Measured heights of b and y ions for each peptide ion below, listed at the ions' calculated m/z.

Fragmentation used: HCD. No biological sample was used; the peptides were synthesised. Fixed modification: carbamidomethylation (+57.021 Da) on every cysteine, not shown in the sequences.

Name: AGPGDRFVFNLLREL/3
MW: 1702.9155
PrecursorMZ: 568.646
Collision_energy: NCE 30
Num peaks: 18
129.07 19 b2
132.10 51 y1
322.21 10 y5(2+)
400.71 13 b8(2+)
417.25 21 y3
452.77 7 y7(2+)
530.33 100 y4
643.41 64 y5
653.89 11 y10(2+)
711.40 20 y11(2+)
739.91 66 y12(2+)
757.46 63 y6
788.44 67 y13(2+)
800.40 27 b8
816.95 34 y14(2+)
904.53 20 y7
947.47 13 b9
1061.52 14 b10

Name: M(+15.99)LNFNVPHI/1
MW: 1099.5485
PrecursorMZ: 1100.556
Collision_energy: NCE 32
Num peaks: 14
261.13 11 b2
269.16 24 y2
366.21 100 y3
375.17 9 b3
465.28 7 y4
522.24 8 b4
579.32 4 y5
636.28 11 b5
726.39 3 y6
735.35 21 b6
832.40 2 b7
840.44 7 y7
953.52 2 y8
969.46 2 b8

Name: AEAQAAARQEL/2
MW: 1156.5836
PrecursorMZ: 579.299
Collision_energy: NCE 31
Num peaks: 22
132.10 5 y1
201.09 60 b2
261.14 1 y2
272.12 17 b3
385.20 1 b8(2+)
389.20 1 y3
400.18 6 b4
471.22 6 b5
479.26 1 y9(2+)
513.75 1 b10(2+)
542.26 2 b6
545.30 14 y4
613.29 1 b7
616.34 30 y5
687.38 62 y6
758.42 100 y7
769.40 6 b8
886.47 27 y8
897.45 4 b9
957.51 37 y9
1026.50 2 b10
1086.55 1 y10

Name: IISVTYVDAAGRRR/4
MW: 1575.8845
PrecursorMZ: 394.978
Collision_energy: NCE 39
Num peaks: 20
175.12 100 y1
227.18 21 b2
229.48 2 y6(3+)
244.16 1 y3(2+)
267.82 1 y7(3+)
272.67 2 y4(2+)
308.19 6 y5(2+)
331.22 4 y2
343.71 65 y6(2+)
401.23 36 y7(2+)
450.76 24 y8(2+)
468.26 4 b13(3+)
514.32 2 b5
532.29 15 y9(2+)
582.82 17 y10(2+)
623.84 4 b12(2+)
632.35 1 y11(2+)
675.87 3 y12(2+)
686.42 1 y6
801.44 1 y7

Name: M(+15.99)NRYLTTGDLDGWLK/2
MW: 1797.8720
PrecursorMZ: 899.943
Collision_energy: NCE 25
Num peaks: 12
147.11 31 y1
260.20 39 y2
503.30 100 y4
731.41 25 y6
770.35 28 b13(2+)
896.43 25 b7
903.46 18 y8
1068.48 48 b9
1296.59 81 b11
1353.61 44 b12
1539.69 40 b13
1652.77 27 b14

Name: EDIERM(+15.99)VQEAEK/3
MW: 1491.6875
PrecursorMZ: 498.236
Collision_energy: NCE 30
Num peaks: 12
147.11 32 y1
245.08 7 b2
347.19 28 y3
476.24 42 y4
503.75 48 y8(2+)
568.27 100 y9(2+)
604.29 69 y5
624.82 39 y10(2+)
643.30 7 b5
682.33 20 y11(2+)
703.36 7 y6
850.40 9 y7

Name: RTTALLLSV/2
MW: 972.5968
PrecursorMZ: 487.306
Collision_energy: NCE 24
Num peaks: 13
118.09 10 y1
205.12 72 y2
272.17 1 b5(2+)
318.20 9 y3
328.71 13 b6(2+)
385.25 22 b7(2+)
428.77 21 b8(2+)
430.24 1 b4
431.29 2 y4
543.32 21 b5
656.41 81 b6
769.49 100 b7
856.53 18 b8

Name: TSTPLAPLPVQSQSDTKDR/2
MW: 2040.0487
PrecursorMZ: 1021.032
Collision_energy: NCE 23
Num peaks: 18
175.12 8 y1
500.27 8 b5
519.29 10 y4
571.31 32 b6
630.81 3 y11(2+)
735.88 32 y13(2+)
771.40 24 y14(2+)
781.45 13 b8
876.46 100 b17(2+)
876.47 100 y16(2+)
926.99 25 y17(2+)
936.44 6 y8
977.57 2 b10
1064.50 6 y9
1260.62 37 y11
1470.75 70 y13
1522.77 3 b15
1541.79 3 y14

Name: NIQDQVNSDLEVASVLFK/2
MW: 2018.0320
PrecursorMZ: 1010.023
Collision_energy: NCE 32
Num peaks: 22
147.11 27 y1
228.13 81 b2
294.18 62 y2
356.19 49 b3
407.27 64 y3
471.22 39 b4
506.33 25 y4
593.37 57 y5
664.40 66 y6
698.35 16 b6
763.47 44 y7
812.39 4 b7
892.51 34 y8
1005.60 31 y9
1120.62 25 y10
1127.53 3 b10
1207.66 39 y11
1321.70 100 y12
1420.77 39 y13
1548.83 12 y14
1663.85 24 y15
1791.91 5 y16

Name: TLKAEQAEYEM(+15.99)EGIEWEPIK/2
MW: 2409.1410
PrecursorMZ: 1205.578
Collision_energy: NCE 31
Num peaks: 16
147.11 22 y1
260.20 14 y2
357.25 100 y3
414.27 43 b4
486.29 27 y4
543.31 17 b5
671.37 22 b6
672.37 18 y5
742.41 19 b7
801.41 20 y6
871.45 17 b8
971.52 15 y8
1098.51 15 y18(2+)
1376.64 13 y11
1539.70 17 y12
1739.78 12 y14

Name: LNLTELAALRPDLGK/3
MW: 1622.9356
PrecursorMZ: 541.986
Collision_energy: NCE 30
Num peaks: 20
147.11 7 y1
204.13 7 y2
228.13 77 b2
317.22 20 y3
341.22 8 b3
435.26 6 y8(2+)
470.78 12 y9(2+)
527.32 28 y10(2+)
529.30 9 y5
591.85 61 y11(2+)
642.37 100 y12(2+)
685.40 8 y6
698.91 89 y13(2+)
755.43 2 b7
755.93 46 y14(2+)
798.48 9 y7
869.52 15 y8
940.56 21 y9
1053.64 10 y10
1182.68 4 y11

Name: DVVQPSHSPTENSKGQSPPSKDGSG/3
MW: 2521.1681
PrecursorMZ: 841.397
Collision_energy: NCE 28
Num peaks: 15
163.07 4 y2
215.10 28 b2
314.17 26 b3
442.23 8 b4
673.32 7 y14(2+)
744.35 32 y8
831.38 9 y9
836.89 7 y17(2+)
846.40 8 b16(2+)
889.92 13 b17(2+)
948.94 12 y19(2+)
1016.46 14 y11
1040.98 100 y21(2+)
1105.01 9 y22(2+)
1154.54 8 y23(2+)